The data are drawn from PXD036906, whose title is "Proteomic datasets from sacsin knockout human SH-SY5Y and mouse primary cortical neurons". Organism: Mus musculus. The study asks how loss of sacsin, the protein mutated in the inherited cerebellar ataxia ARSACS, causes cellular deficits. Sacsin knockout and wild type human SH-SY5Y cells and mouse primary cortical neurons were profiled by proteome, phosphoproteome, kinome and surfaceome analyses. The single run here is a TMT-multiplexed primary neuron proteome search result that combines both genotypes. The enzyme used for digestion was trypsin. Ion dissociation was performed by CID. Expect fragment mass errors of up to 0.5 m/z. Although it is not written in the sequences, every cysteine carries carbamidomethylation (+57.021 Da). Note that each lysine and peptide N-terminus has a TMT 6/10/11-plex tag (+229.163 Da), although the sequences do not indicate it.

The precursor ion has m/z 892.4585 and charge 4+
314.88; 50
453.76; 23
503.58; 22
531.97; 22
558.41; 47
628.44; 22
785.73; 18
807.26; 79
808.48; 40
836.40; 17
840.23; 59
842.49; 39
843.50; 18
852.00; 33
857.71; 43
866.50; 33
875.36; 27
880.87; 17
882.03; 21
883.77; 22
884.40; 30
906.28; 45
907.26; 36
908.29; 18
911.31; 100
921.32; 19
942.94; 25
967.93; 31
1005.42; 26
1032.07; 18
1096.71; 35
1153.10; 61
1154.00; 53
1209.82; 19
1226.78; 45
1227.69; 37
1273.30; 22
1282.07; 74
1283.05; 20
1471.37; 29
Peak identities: 314.88 = y_5(2+), 453.76 = b_6(2+), 531.97 = b_8(2+), 558.41 = y_10(2+), 628.44 = y_5, 785.73 = y_14(2+), 807.26 = b_5, 840.23 = y_7, 842.49 = y_15(2+), 906.28 = b_6, 911.31 = y_16(2+), 942.94 = b_15(2+), 967.93 = y_17(2+), 1005.42 = b_7, 1153.10 = y_20(2+), 1209.82 = y_21(2+), 1226.78 = b_20(2+), 1282.07 = y_23(2+)
Peptide call: YMSPVVVGSLNEQLHNPELDTSSPDVPTRR
How sure: good, 90%
PTMs: only the fixed ones
Theoretical neutral mass: 3565.8038 Da
Matched intensity: 56%
Backbone bonds with an ion: 13 of 29
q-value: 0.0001
Species: Mus musculus
Measured neutral mass: 3565.805 Da
Residues whose order the peaks leave open: Y1-V5, N11-Q13, P17-D20, T21-S23, P24-D25, V26-R30